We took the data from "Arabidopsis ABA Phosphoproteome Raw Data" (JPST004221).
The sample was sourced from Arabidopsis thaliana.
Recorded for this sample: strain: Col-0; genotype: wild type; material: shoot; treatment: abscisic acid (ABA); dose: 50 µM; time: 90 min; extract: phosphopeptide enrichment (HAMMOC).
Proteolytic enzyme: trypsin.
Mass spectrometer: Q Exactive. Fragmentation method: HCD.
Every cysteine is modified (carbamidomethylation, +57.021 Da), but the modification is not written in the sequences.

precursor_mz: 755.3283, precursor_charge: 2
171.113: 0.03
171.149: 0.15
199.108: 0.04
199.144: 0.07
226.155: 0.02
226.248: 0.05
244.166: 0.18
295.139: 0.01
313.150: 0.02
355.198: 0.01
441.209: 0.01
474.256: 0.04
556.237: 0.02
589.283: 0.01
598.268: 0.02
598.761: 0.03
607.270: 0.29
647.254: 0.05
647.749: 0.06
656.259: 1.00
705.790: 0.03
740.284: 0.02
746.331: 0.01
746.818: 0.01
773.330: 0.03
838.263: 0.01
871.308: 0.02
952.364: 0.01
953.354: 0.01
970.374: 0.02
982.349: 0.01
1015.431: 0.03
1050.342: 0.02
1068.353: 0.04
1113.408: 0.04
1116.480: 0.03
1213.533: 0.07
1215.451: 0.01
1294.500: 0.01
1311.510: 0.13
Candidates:
* VVPTNQDS[+79.9663]DTEPK (secure)
Chemical formula: C59H97N16O28P | Calculated mass: 1508.6396 Da | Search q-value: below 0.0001 | Observed mass: 1508.642 Da | Order not shown by the fragments: P3-T4, N5-Q6, D7-S8, T10-E11, P12-K13
Fragment assignments:
171.113: 0.03 [internal PT-CO]
171.149: 0.15 [a2]
199.108: 0.04 [internal PT]
199.144: 0.07 [b2]
226.155: 0.02 [y2-H2O]
226.248: 0.05 [unassigned]
244.166: 0.18 [y2]
295.139: 0.01 [internal PTN-H2O]
313.150: 0.02 [internal PTN]
355.198: 0.01 [y3-H2O]
441.209: 0.01 [internal PTNQ]
474.256: 0.04 [y4]
556.237: 0.02 [internal PTNQD]
589.283: 0.01 [y5]
598.268: 0.02 [unassigned]
598.761: 0.03 [unassigned]
607.270: 0.29 [y11-H3PO4²⁺]
647.254: 0.05 [y11-H2O²⁺]
647.749: 0.06 [y11-NH3²⁺]
656.259: 1.00 [y11²⁺]
705.790: 0.03 [y12²⁺]
740.284: 0.02 [unassigned]
746.331: 0.01 [unassigned]
746.818: 0.01 [prec-NH3²⁺]
773.330: 0.03 [y7-H3PO4]
838.263: 0.01 [unassigned]
871.308: 0.02 [y7]
952.364: 0.01 [unassigned]
953.354: 0.01 [unassigned]
970.374: 0.02 [unassigned]
982.349: 0.01 [y8-NH3]
1015.431: 0.03 [y9-H3PO4]
1050.342: 0.02 [unassigned]
1068.353: 0.04 [unassigned]
1113.408: 0.04 [y9]
1116.480: 0.03 [y10-H3PO4]
1213.533: 0.07 [y11-H3PO4]
1215.451: 0.01 [unassigned]
1294.500: 0.01 [unassigned]
1311.510: 0.13 [y11]